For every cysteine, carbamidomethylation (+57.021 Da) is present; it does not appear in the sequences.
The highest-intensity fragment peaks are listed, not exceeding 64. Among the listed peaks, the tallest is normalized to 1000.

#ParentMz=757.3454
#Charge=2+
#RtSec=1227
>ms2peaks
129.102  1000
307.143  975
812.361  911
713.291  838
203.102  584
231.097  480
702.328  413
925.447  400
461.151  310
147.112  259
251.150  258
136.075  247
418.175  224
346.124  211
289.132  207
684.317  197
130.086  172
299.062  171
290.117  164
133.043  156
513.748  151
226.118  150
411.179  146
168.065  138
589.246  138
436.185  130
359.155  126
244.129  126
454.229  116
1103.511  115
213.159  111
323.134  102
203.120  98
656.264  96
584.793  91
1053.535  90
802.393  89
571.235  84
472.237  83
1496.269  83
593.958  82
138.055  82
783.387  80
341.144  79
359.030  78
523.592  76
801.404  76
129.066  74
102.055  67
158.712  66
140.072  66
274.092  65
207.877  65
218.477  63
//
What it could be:
1) TEDDKIVGGYECK, 99%
Mods: only the fixed ones
Theoretical neutral mass: 1512.6766 Da
Error: -0.2 ppm
Bond coverage: 10 of 12
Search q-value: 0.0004
Measured neutral mass: 1512.676 Da
Cleavage: one end was not made by the enzyme
Residues the ladder does not order: T1-E2, G9-Y10
Fragment assignments: imm(E) (102.055) | y1-18 (129.102) | y1-17 (130.086) | imm(C(cam)) (133.043) | imm(Y) (136.075) | y1 (147.112) | a2 (203.102) | internal IV (213.159) | b2 (231.097) | internal DK (244.129) | y2-18 (289.132) | y2-17 (290.117) | y2 (307.143) | b3 (346.124) | internal DDK (359.155) | y3-18 (418.175) | y3 (436.185) | b4 (461.151) | internal DDKI (472.237) | b5-18 (571.235) | b5 (589.246) | y5 (656.264) | b6-18 (684.317) | b6 (702.328) | y6 (713.291) | b7-18 (783.387) | b7 (801.404) | y7 (812.361) | y8 (925.447) | y9 (1053.535)

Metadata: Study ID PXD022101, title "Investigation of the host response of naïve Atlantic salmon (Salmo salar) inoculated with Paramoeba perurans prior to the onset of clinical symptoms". Sample from Salmo salar. Sample conditions: material: blood serum. Protease for the digest: trypsin. Instrument = Q Exactive; fragmentation = HCD.